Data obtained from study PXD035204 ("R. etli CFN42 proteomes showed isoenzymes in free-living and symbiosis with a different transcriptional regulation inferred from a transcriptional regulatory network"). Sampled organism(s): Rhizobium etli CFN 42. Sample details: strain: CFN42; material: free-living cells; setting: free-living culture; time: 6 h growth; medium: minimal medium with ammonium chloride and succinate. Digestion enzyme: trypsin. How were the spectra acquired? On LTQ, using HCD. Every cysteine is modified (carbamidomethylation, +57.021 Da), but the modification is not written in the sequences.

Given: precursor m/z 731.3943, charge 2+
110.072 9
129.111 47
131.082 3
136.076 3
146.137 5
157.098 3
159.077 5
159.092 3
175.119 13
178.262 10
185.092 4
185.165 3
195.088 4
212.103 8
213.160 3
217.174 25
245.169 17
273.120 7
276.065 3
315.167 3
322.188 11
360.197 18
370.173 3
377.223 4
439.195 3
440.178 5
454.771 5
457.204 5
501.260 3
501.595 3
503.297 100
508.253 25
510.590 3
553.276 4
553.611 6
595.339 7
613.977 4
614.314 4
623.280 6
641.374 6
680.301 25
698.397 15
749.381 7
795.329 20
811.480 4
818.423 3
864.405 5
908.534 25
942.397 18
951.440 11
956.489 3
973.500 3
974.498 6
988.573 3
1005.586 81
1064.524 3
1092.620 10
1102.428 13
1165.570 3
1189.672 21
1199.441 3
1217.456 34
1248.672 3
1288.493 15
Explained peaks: 175.12 y1, 360.20 y3, 641.37 y6, 698.40 y7, 811.48 y8, 908.53 y9, 454.77 y9^2, 1005.59 y10, 503.30 y10^2, 1092.62 y11, 1189.67 y12, 595.34 y12^2, 159.08 b2, 273.12 b3, 370.17 b4, 457.20 b5, 439.20 b5-H2O, 440.18 b5-NH3, 131.08 a2, 157.10 int. PS-CO, 185.09 int. PS, 212.10 int. NP
Leading candidate: SANPSPPIGPALGQR
How sure: 99%
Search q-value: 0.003; Protein's organism: Rhizobium etli; Termini: one end was not made by the enzyme